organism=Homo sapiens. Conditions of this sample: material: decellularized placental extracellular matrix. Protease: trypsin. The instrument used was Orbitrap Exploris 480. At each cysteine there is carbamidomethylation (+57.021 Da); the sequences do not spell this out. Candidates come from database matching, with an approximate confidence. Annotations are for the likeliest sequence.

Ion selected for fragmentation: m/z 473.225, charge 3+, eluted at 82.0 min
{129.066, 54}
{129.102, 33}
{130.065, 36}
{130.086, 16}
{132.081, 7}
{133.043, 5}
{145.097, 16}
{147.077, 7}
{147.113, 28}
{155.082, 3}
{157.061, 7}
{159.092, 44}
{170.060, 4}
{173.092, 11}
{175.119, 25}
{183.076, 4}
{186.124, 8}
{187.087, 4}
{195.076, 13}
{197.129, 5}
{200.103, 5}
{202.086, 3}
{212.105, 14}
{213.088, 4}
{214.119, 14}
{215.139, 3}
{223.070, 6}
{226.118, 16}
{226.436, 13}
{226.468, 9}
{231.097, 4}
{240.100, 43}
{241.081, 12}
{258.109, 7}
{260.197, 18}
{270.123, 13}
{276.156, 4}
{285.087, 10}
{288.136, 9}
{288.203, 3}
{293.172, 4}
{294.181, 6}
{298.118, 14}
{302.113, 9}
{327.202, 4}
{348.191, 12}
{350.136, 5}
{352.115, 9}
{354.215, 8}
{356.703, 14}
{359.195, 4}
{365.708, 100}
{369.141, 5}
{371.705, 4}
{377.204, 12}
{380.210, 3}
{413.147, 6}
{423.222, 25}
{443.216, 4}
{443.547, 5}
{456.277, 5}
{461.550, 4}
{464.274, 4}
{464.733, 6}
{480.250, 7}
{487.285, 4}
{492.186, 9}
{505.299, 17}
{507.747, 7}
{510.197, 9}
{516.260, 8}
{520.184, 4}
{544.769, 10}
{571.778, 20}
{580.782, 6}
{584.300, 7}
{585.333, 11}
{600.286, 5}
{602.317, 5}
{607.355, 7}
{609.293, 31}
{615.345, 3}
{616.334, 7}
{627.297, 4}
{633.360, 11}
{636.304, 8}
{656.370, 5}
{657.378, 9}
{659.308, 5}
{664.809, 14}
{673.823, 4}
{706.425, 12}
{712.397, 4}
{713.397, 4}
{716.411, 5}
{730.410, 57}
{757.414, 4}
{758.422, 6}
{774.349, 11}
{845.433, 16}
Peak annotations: 147.113 [y1]; 276.156 [y2]; 377.204 [y3]; 505.299 [y4]; 633.360 [y5]; 730.410 [y6]; 365.708 [y6(2+)]; 845.433 [y7]; 423.222 [y7(2+)]; 516.260 [y8(2+)]; 580.782 [y9(2+)]; 258.109 [b2]; 129.102 [y1-H2O]; 130.086 [y1-NH3]; 359.195 [y3-H2O]; 487.285 [y4-H2O]; 615.345 [y5-H2O]; 616.334 [y5-NH3]; 712.397 [y6-H2O]; 356.703 [y6-H2O(2+)]; 507.747 [y8-NH3(2+)]; 571.778 [y9-H2O(2+)]; 636.304 [y10-NH3(2+)]; 240.100 [b2-H2O]; 241.081 [b2-NH3]; 369.141 [b3-H2O]; 213.088 [internal DP]; 226.118 [internal PQ]; 231.097 [internal TE]; 302.113 [internal WD]; 354.215 [internal PQK]; 584.300 [internal PQKTE]; 159.092 [W immonium]
Proposed sequence: EQEWDPQKTEK - secure
Chemical formula: C61H92N16O23
Backbone bonds with an ion: 9 of 10
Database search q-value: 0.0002
Source protein: Calpain-6 (CAPN6, Q9Y6Q1)
Organism: Homo sapiens
Neutral mass: 1416.653 Da